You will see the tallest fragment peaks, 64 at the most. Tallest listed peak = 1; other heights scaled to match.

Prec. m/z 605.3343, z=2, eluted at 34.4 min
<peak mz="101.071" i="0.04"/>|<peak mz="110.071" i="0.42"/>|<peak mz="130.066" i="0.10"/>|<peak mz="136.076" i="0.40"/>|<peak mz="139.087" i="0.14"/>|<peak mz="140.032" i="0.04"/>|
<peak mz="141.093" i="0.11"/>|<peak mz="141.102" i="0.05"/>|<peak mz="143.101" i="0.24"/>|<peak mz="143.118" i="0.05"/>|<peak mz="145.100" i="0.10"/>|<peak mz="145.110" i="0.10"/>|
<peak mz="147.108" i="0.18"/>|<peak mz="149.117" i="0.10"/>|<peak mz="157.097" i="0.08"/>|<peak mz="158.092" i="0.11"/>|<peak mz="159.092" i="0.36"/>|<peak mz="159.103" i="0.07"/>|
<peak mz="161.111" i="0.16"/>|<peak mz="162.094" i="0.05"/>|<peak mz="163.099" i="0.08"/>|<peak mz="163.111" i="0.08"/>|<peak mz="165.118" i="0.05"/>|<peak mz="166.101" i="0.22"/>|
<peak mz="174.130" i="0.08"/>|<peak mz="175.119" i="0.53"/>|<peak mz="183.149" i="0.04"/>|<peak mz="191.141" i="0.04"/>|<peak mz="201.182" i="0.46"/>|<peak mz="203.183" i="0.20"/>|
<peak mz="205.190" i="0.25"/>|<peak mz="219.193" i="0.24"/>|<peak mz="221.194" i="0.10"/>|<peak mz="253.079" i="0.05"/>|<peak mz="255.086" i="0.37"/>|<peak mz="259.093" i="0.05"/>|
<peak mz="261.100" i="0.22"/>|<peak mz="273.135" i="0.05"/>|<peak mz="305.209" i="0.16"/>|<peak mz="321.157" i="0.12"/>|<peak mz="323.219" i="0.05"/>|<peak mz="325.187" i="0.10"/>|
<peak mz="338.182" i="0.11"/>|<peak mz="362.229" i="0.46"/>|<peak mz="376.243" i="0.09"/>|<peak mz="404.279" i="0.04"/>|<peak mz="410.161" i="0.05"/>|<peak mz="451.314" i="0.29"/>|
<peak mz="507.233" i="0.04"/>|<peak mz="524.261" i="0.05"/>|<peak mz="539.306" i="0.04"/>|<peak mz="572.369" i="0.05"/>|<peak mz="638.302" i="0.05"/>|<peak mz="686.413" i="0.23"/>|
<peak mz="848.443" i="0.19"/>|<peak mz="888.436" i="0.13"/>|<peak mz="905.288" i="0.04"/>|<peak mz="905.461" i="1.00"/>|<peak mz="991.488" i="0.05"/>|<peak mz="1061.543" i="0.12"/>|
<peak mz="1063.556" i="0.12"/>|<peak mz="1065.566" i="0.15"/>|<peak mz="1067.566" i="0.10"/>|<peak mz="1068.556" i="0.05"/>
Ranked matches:
- [iTRAQ8plex]-GPLNWYR: very strong, 98%
Modifications: an iTRAQ 8-plex tag on the N-terminus
Calculated monoisotopic mass: 1208.6609 Da
Bonds covered: 5 of 6
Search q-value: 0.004
Observed mass: 1208.654 Da
Order not fixed by the main ion series: P2-L3
Peak identities: imm(Y) 136.076, y(1)-NH3+ 158.092, imm(W) 159.092, y(1)+ 175.119, y(2)-NH3+ 321.157, PLN internal 325.187, y(2)+ 338.182, b(1)+ 362.229, y(3)-NH3+ 507.233, y(3)+ 524.261, b(3)+ 572.369, y(4)+ 638.302, b(4)+ 686.413, y(6)+ 848.443

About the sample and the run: Proteins were proteolysed with trypsin. The peptides were measured on Q Exactive.